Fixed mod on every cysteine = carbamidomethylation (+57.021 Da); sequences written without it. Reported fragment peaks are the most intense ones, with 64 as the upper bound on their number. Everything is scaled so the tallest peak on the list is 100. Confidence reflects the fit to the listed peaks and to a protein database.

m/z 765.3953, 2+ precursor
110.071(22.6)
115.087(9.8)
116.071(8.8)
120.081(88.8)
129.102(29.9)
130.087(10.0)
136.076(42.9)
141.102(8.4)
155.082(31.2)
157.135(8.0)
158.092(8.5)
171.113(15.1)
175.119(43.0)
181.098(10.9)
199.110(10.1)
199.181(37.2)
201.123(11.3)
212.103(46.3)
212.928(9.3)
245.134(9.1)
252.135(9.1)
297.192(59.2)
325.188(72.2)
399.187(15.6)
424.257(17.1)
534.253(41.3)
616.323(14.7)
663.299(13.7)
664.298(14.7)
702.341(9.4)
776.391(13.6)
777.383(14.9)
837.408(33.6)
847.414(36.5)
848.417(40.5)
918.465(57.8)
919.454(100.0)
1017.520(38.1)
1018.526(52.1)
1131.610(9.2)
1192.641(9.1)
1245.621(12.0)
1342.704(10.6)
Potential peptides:
#1 TSPGGLVAALEPMMR, high
Elemental formula: C65H112N18O20S2; Error: +1.2 ppm; Explained intensity: 34%; Cleavages seen: 7 of 14; Order taken from the database: T1-L6, P12-M14
Interpreted peaks: y(1)-NH3+ = 158.092, y(1)+ = 175.119, PGG internal = 212.103, PGGL internal = 325.188, PGGLV internal = 424.257, y(4)+ = 534.253, y(5)+ = 663.299, y(6)+ = 776.391, y(7)+ = 847.414, y(8)+ = 918.465, y(9)+ = 1017.520

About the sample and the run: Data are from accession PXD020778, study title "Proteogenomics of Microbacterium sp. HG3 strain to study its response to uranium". Organism of origin: Microbacterium sp. The sample: strain: HG3. The proteins underwent trypsin digestion. What were the spectra measured on? Q Exactive HF.